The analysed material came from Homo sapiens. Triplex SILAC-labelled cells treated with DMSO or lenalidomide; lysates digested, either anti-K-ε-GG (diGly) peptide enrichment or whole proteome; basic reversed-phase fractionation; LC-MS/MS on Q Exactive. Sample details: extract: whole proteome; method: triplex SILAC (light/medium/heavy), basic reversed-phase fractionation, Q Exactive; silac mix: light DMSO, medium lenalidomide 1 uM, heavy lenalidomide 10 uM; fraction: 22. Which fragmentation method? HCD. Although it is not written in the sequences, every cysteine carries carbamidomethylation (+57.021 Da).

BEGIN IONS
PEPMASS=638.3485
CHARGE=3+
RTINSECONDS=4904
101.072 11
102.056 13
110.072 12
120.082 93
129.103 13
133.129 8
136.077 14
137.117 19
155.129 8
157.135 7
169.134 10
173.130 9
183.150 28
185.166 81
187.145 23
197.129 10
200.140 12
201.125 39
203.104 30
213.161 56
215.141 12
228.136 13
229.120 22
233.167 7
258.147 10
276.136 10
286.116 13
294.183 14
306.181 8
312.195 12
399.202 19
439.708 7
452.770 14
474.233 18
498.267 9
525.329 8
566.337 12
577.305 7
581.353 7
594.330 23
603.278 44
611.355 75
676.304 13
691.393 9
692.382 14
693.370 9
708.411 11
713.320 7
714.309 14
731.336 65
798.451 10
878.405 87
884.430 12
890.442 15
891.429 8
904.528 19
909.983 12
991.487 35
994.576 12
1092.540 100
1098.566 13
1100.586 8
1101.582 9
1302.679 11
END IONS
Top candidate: LVINGNPITIFQERDPS (firm)
Mods: none
Calculated monoisotopic mass: 1912.0054 Da
Cleavages seen: 11 of 16
Protein: Glyceraldehyde-3-phosphate dehydrogenase (GAPDH, P04406)
Residues: 67-83
Measured neutral mass: 1912.024 Da
Fragment ions:
- Imm-Q, 101.072
- Imm-E, 102.056
- Imm-F, 120.082
- a2, 185.166
- int. IT-CO, 187.145
- int. IT-H2O, 197.129
- int. IN-CO, 200.140
- y2, 203.104
- b2, 213.161
- int. IT, 215.141
- int. IN, 228.136
- int. FQ, 276.136
- int. NGN, 286.116
- int. PIT-H2O, 294.183
- int. PIT, 312.195
- int. INGN, 399.202
- y7++, 439.708
- y4, 474.233
- b6-NH3, 594.330
- y5, 603.278
- b6, 611.355
- b7, 708.411
- y6-H2O, 713.320
- y6-NH3, 714.309
- y6, 731.336
- b14++, 798.451
- y7, 878.405
- b9-H2O, 904.528
- y8, 991.487
- y9, 1092.540
- y11, 1302.679